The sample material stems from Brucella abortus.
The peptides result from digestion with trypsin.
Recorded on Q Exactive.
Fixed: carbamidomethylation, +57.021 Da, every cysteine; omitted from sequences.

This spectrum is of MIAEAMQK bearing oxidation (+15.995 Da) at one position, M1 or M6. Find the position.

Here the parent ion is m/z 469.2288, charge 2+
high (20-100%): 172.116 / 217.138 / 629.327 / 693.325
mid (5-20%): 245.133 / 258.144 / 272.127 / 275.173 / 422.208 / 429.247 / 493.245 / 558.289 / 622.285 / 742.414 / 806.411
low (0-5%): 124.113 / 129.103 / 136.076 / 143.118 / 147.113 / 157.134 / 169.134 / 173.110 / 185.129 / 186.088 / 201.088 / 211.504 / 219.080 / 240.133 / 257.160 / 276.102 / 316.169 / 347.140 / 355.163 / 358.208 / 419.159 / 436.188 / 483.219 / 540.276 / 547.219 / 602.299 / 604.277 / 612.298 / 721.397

The location is M6: MIAEAM[Oxidation]QK. Putting the modification on M6 matches b2 at 245.133, y4 at 493.245 and y6 at 693.325; putting it on M1 does not.

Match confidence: very strong, 99%
Fragment matches: 129.103 y1-H2O, 147.113 y1, 157.134 int(IA-CO), 185.129 int(IA), 201.088 int(AE), 217.138 a2, 219.080 int(AM[Oxidation]), 245.133 b2, 257.160 y2-H2O, 258.144 y2-NH3, 272.127 int(AEA), 275.173 y2, 276.102 int(M[Oxidation]Q), 316.169 b3, 347.140 int(AM[Oxidation]Q), 358.208 y3-CH4SO, 419.159 int(AEAM[Oxidation]), 422.208 y3, 429.247 y4-CH4SO, 493.245 y4, 558.289 y5-CH4SO, 604.277 y5-H2O, 622.285 y5, 629.327 y6-CH4SO, 693.325 y6, 742.414 y7-CH4SO, 806.411 y7